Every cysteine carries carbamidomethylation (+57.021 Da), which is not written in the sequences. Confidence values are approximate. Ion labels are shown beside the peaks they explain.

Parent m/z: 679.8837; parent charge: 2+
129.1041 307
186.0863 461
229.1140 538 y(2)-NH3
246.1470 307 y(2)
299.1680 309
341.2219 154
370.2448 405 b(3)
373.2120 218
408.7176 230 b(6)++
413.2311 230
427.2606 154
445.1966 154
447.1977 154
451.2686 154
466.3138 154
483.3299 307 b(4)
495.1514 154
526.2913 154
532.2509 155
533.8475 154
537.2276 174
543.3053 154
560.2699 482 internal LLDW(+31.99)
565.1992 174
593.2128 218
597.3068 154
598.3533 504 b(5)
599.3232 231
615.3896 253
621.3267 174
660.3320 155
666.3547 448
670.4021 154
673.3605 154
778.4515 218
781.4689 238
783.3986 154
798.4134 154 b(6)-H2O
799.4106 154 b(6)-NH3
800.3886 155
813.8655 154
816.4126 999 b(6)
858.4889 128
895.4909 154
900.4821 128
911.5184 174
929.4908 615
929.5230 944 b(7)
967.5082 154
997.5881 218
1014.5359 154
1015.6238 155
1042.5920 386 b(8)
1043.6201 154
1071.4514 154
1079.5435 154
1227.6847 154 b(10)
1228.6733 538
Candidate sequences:
1. KQLLDW(+31.99)LLANL (90%)
Modifications: dioxidation on W6 | Theoretical neutral mass: 1357.7606 Da | Mass error: -5.7 ppm | Intensity explained: 37% | Bonds covered: 8 of 10 | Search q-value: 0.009 | Order taken from the database: K1-L3

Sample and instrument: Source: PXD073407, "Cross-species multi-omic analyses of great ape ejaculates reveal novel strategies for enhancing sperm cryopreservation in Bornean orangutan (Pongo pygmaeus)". Species in the dataset: Pan troglodytes and Pongo pygmaeus. The peptides come from proteins digested with trypsin. Analysis was carried out on Orbitrap Fusion.